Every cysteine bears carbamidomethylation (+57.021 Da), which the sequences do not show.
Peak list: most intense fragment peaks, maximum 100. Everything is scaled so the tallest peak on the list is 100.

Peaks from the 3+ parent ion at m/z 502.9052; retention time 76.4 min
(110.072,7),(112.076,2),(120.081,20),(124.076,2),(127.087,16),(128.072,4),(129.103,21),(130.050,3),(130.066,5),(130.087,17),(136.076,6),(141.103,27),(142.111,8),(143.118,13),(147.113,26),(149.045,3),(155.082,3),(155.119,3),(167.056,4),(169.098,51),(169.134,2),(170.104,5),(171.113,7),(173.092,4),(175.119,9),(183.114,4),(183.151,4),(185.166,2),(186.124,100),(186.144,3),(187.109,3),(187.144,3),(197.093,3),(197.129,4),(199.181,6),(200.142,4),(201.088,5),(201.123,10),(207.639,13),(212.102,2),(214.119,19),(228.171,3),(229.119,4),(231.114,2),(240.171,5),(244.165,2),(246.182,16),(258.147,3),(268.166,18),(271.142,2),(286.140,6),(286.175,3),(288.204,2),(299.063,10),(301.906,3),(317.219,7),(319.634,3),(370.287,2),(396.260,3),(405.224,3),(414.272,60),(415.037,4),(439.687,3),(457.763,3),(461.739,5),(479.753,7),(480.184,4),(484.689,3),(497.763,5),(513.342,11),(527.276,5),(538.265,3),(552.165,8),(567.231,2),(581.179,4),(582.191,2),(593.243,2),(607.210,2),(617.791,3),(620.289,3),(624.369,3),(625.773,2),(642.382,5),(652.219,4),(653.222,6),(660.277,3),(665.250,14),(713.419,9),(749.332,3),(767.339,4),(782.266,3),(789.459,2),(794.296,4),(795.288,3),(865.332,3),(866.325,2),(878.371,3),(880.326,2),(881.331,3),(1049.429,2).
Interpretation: NVGLDIEAEVPAVK, carrying an iron(III) ion in place of three protons (+52.911 Da) at an undetermined site
Conf.: probable
Species: Homo sapiens
Precursor neutral mass: 1505.694 Da
Ion assignments: {"129.103": "y1-H2O", "130.087": "y1-NH3", "141.103": "int PA-CO", "143.118": "int GL-CO", "147.113": "y1", "169.098": "int PA", "169.134": "int VP-CO", "171.113": "int GL", "173.092": "int EA-CO", "186.124": "a2", "197.093": "b2-NH3", "197.129": "int VP", "201.088": "int EA", "201.123": "int EV-CO", "207.639": "y4 2+", "214.119": "b2", "228.171": "y2-H2O", "229.119": "int EV", "246.182": "y2", "268.166": "int VPA", "271.142": "b3", "317.219": "y3", "396.260": "y4-H2O", "414.272": "y4", "513.342": "y5", "552.165": "b5", "624.369": "y6-H2O", "642.382": "y6", "665.250": "b6", "713.419": "y7", "794.296": "b7", "865.332": "b8"}

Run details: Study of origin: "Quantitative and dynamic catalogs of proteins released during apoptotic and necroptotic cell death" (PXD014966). The sample was obtained from Homo sapiens. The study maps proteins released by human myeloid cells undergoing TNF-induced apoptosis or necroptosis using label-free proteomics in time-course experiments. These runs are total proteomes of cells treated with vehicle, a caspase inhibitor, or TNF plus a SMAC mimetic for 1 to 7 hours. Sample conditions: time: 1 h; method: label-free. Peptides were generated by digestion with trypsin. The data were collected using HCD fragmentation.